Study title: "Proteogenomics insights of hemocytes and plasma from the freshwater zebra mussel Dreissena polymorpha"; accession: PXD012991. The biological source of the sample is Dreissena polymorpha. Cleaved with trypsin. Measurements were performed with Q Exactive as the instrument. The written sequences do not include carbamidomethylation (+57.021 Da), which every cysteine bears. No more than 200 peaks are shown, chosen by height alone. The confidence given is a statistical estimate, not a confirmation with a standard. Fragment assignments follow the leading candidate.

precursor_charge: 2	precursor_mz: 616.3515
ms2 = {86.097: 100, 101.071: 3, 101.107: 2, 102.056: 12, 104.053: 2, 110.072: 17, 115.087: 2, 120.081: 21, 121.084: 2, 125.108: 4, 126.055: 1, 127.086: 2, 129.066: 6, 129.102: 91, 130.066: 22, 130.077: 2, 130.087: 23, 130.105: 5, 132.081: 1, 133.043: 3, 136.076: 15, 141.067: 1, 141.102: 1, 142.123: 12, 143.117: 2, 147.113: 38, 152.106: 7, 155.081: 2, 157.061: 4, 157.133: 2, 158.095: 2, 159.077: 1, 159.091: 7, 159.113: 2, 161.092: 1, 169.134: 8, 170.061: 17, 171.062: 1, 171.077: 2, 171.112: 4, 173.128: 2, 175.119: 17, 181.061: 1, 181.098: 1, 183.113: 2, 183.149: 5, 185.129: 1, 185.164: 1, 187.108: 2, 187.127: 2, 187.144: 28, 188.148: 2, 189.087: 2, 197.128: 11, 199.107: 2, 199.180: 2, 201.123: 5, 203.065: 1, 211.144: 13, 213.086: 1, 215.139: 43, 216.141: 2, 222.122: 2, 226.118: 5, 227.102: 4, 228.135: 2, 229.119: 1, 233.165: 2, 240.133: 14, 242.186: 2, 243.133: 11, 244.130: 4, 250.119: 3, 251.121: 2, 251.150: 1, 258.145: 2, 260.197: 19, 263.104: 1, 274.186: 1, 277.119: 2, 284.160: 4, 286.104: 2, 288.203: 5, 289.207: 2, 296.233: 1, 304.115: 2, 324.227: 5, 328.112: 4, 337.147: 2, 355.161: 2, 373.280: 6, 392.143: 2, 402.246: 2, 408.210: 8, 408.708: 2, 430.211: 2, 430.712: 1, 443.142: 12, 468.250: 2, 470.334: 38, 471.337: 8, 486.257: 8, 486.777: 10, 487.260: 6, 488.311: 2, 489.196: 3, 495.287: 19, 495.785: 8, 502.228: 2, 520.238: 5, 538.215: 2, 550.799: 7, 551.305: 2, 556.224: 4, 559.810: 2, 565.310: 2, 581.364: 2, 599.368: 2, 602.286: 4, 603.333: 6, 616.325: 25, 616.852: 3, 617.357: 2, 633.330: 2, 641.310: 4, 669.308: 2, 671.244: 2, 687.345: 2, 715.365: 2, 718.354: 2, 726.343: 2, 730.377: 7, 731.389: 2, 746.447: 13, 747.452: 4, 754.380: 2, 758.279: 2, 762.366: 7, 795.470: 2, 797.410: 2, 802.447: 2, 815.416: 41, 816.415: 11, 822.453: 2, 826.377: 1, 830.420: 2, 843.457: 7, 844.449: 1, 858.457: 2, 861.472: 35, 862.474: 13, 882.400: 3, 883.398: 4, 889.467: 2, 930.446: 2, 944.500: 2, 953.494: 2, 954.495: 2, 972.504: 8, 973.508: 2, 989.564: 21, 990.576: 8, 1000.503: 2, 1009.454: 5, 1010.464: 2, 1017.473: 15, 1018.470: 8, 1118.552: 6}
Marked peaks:
- 86.097: L/I immonium
- 101.107: K immonium
- 102.056: E immonium
- 120.081: F immonium
- 121.084: F immonium M+1
- 129.102: y_1-H2O
- 130.087: y_1-NH3
- 147.113: y_1
- 183.149: internal-PL-CO
- 199.107: internal-EP-CO
- 211.144: internal-PL
- 215.139: a_2
- 216.141: a_2 M+1
- 227.102: internal-EP
- 240.133: internal-EK-H2O
- 242.186: y_2-H2O
- 243.133: b_2
- 244.130: internal-KD
- 258.145: internal-EK
- 260.197: y_2
- 263.104: internal-DF
- 277.119: internal-FE
- 324.227: internal-PLI
- 373.280: y_3
- 392.143: internal-DFE
- 430.211: b_7++
- 430.712: b_7++ M+1
- 468.250: b_4-H2O
- 470.334: y_4
- 471.337: y_4 M+1
- 486.257: b_4
- 486.777: y_8-NH3++
- 489.196: internal-DFEP
- 495.287: y_8++
- 495.785: y_8++ M+1
- 520.238: internal-EKDF
- 550.799: y_9-H2O++
- 551.305: y_9-H2O++ M+1
- 559.810: y_9++
- 581.364: y_5-H2O
- 633.330: b_5
- 746.447: y_6
- 747.452: y_6 M+1
- 762.366: b_6
- 843.457: y_7-H2O
- 844.449: y_7-NH3
- 861.472: y_7
- 862.474: y_7 M+1
- 972.504: b_8
- 973.508: b_8 M+1
- 989.564: y_8
- 990.576: y_8 M+1
Best hit: LEKDFEPLIK, probability 0.99
Chemical formula: C58H94N12O17
Share of listed intensity explained: 56%
Protein match: Histidine kinase/HSP90-like ATPase domain-containing protein (DPMN_005153, A0A9D4MS56)
Protein positions: 611-620
Organism: Dreissena polymorpha
Looks chimeric with: LTSDPDDDLLK, charge 2, m/z 616.31; its peaks: y_4 488.311, y_5 603.333, y_7 815.416, y_8 930.446, y_9 1017.473